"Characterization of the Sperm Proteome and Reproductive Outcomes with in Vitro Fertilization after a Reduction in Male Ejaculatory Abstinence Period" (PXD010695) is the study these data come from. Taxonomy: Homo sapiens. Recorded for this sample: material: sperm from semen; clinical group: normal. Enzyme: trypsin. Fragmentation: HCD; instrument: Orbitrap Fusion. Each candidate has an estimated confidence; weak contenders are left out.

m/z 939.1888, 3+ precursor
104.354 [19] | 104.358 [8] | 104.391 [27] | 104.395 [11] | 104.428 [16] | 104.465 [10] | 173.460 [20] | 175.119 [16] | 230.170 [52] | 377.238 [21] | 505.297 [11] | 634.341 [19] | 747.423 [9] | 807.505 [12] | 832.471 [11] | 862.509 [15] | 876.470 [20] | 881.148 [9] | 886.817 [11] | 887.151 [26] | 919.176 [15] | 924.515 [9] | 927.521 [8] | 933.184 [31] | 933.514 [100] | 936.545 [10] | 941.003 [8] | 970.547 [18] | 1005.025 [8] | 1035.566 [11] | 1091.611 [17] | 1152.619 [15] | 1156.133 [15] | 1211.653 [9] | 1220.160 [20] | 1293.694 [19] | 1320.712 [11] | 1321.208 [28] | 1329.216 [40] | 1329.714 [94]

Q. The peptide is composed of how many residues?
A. 17 residues in total.

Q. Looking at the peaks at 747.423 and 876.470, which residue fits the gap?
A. The two peaks differ by 129.047; this matches glutamate (E), residue mass 129.043.

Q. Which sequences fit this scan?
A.
1. (+229.16)-FQELESETLK(+229.16)SEEFQK(+229.16)R: 99%

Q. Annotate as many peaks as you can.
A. 175.119 = y1, 230.170 = tag ion, 377.238 = b1, 505.297 = b2, 634.341 = b3, 747.423 = b4, 807.505 = y4, 832.471 = b10^2+, 862.509 = y10^2+, 876.470 = b5, 933.184 = p-18^3+, 933.514 = p-17^3+, 936.545 = y5, 970.547 = y12^2+, 1005.025 = b13^2+, 1091.611 = y14^2+, 1152.619 = y7, 1156.133 = y15^2+, 1211.653 = y16-17^2+, 1220.160 = y16^2+, 1321.208 = b16^2+

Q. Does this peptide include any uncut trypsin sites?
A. The number of missed sites is 2: after K10 and K16.

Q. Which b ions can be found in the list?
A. b1, b2, b3, b4, b5, b10, b13 and b16.

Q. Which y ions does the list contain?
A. y1, y4, y5, y7, y10, y12, y14, y15 and y16.

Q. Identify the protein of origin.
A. Prostatic acid phosphatase (ACP3, P15309), residues 164 to 180.